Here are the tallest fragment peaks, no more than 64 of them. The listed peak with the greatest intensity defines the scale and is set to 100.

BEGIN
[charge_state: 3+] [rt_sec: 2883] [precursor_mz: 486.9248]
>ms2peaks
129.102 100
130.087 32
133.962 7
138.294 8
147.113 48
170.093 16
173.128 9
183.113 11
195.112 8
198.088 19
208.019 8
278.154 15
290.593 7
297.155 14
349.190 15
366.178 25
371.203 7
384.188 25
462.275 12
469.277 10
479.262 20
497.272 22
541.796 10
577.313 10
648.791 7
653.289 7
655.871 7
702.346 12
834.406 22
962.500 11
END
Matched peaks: 129.102 -> y1-H2O, 147.113 -> y1, 130.087 -> y1-NH3, 366.178 -> b4-H2O, 384.188 -> b4, 497.272 -> b5, 834.406 -> y7, 479.262 -> b5-H2O, 198.088 -> b2-H2O, 349.190 -> y3, 278.154 -> y2, 297.155 -> b3-H2O, 462.275 -> y4, 702.346 -> y6-NH3, 183.113 -> internal-S(-18.01)I, 962.500 -> y8, 469.277 -> a5
Best match: QSVS(-18.01)IKDQEIAMK
Assignment confidence: tentative
Competing matches: QS(-18.01)VSIKDQEIAMK, speculative
These differ only in where the modification sits.
Observed mass: 1457.753 Da

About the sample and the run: Proteolysis was carried out with trypsin. Peptides were fragmented with HCD and the spectra were recorded on Orbitrap Exploris 480.